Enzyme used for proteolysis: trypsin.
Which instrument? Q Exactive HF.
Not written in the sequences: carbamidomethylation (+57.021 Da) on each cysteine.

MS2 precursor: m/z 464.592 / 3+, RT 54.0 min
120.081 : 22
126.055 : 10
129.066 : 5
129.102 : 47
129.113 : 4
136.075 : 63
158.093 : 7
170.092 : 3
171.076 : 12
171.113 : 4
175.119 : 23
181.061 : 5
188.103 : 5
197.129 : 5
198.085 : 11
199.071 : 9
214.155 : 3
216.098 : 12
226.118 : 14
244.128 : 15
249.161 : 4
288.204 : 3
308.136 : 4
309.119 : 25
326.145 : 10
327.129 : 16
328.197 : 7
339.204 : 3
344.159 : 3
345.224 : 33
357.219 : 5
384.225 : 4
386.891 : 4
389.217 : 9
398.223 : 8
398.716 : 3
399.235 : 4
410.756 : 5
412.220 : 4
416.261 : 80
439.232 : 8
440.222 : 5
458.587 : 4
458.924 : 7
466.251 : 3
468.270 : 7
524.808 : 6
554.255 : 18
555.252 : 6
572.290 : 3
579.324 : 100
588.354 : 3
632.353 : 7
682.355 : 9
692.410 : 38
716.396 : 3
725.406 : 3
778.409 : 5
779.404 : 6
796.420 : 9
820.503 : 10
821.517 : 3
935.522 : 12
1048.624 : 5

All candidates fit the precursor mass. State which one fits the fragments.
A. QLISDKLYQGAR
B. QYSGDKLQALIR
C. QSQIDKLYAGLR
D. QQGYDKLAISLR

C - QSQIDKLYAGLR. Looking at matched b and y ions, we get 2 for A, 3 for B, 15 for C and 3 for D.

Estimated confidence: secure
Interpreted peaks: 175.119 y_1 | 288.204 y_2 | 345.224 y_3 | 416.261 y_4 | 579.324 y_5 | 692.410 y_6 | 820.503 y_7 | 410.756 y_7^2 | 935.522 y_8 | 468.270 y_8^2 | 1048.624 y_9 | 524.808 y_9^2 | 632.353 y_11^2 | 216.098 b_2 | 344.159 b_3 | 158.093 y_1-NH3 | 328.197 y_3-NH3 | 399.235 y_4-NH3 | 198.085 b_2-H2O | 199.071 b_2-NH3 | 326.145 b_3-H2O | 327.129 b_3-NH3 | 439.232 b_4-H2O | 554.255 b_5-H2O | 682.355 b_6-H2O | 796.420 b_7-NH3 | 398.223 b_7-H2O^2 | 398.716 b_7-NH3^2 | 188.103 a_2 | 458.587 p-H2O^3 | 458.924 p-NH3^3 | 129.066 AG internal | 171.113 GL internal | 244.128 DK internal | 129.113 imm R | 136.075 imm Y